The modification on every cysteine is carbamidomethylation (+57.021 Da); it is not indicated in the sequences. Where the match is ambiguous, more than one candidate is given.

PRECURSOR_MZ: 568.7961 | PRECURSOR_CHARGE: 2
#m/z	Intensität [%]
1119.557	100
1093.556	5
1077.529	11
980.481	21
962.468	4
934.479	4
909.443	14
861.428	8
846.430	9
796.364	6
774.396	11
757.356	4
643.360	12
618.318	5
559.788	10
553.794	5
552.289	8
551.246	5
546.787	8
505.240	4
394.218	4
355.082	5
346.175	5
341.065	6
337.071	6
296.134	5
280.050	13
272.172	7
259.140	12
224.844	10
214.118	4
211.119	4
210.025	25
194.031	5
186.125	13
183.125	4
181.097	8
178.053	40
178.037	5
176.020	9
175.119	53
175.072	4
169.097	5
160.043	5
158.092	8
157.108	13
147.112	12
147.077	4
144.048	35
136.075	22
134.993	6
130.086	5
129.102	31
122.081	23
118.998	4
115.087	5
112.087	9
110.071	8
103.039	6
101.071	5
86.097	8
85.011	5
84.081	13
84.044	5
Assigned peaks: y1 = 175.119, y7 = 796.364, y8 = 909.443, y9 = 980.481, b6 = 643.360, b7 = 774.396, b8 = 861.428, b9 = 962.468, y1-H2O = 157.108, y1-NH3 = 158.092, y2-NH3 = 259.140, y3-NH3 = 346.175, b2-NH3 = 211.119, b7-NH3 = 757.356, a9 = 934.479, precursor-H2O++ = 559.788, imm(Q-NH3) = 84.044, imm(L/I) = 86.097, imm(Q) = 101.071, imm(R-NH3) = 112.087
Assignment: RALSSQMSTR 99%
Theoretical neutral mass: 1135.5768 Da; Explained intensity: 29%; Bonds covered: 7 of 9; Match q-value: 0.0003; Precursor neutral mass: 1135.578 Da; Order taken from the database: S4-Q6

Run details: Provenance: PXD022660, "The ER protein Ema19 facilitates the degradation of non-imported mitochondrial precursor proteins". Organisms in this study: Chlamydomonas reinhardtii and Saccharomyces cerevisiae. Experimental condition: material: cell lysate; medium: full medium with 2% glucose; extract: GFP-Trap co-immunoprecipitation, on-bead tryptic digest. Digestion was done with trypsin. The instrument was Q Exactive HF. Fragment peaks have been charge-reduced to 1+ wherever their charge could be determined.